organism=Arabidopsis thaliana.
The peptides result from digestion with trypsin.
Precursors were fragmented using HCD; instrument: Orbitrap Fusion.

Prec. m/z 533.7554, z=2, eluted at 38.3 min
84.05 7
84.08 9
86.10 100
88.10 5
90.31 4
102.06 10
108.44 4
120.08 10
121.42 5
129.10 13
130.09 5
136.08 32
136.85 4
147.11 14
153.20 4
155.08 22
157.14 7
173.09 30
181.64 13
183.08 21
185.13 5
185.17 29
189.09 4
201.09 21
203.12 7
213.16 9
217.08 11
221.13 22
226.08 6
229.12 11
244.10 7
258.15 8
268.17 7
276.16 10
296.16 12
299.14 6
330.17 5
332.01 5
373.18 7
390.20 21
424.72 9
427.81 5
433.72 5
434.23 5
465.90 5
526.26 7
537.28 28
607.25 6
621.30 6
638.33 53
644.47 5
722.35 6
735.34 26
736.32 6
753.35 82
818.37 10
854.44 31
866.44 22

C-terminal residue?
K, lysine.

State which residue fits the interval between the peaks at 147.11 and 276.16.
For a gap of 129.05, the match is glutamate (E), with residue mass 129.04.

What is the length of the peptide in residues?
Length: 9 residues.

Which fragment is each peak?
y1 +K	147.11
y2 +E	276.16
y3 +N	390.20
y4 +F	537.28
y5 +T	638.33
y6 +D	753.35
y7 +L	866.44
y7^2	433.72
b2 +EA	201.09
y1-H2O	129.10
y1-NH3	130.09
y2-H2O	258.15
y3-NH3	373.18
y5-NH3	621.30
y6-H2O	735.34
y6-NH3	736.32
y7-H2O^2	424.72
b2-H2O	183.08
b3-H2O	296.16
a1	102.06
a2	173.09
internal AL-CO	157.14
internal AL	185.13
internal DT-CO	189.09
internal DT	217.08
internal NE-H2O	226.08
internal LD	229.12
internal NE	244.10
internal LDT	330.17
immonium E-H2O	84.05
immonium K-NH3	84.08
immonium L/I	86.10
immonium F	120.08

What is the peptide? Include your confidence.
EALDTFNEK
P(correct): 0.95
Could also be: nothing close